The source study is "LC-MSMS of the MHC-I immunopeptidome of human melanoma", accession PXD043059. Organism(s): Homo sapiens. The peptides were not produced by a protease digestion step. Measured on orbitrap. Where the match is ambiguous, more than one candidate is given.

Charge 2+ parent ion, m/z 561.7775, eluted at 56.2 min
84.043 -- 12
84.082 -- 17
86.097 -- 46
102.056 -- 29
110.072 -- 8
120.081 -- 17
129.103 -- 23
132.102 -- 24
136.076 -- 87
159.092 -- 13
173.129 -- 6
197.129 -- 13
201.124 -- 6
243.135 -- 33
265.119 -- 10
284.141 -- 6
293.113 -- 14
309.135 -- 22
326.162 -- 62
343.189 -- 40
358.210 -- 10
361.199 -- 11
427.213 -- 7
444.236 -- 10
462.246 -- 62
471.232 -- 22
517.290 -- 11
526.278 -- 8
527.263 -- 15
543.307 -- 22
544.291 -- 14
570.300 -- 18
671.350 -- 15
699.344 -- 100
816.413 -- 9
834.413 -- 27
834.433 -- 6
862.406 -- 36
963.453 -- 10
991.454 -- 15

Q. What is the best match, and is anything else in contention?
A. RQADVEYEL, 99%

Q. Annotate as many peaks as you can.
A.
86.097	imm(L/I)
102.056	imm(E)
132.102	y1
136.076	imm(Y)
243.135	y2-18
265.119	internal EY-28
293.113	internal EY
471.232	b4
570.300	b5
671.350	a6
699.344	b6
834.413	a7
862.406	b7
963.453	a8
991.454	b8

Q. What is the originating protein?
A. MICAL-like protein 1 (MICALL1, Q8N3F8), residues 754 to 762.

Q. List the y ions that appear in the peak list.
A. y1.

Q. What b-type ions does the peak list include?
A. b4, b5, b6, b7 and b8.

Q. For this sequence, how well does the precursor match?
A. The calculated value is m/z 561.7749, and the resulting error is +4.6 ppm.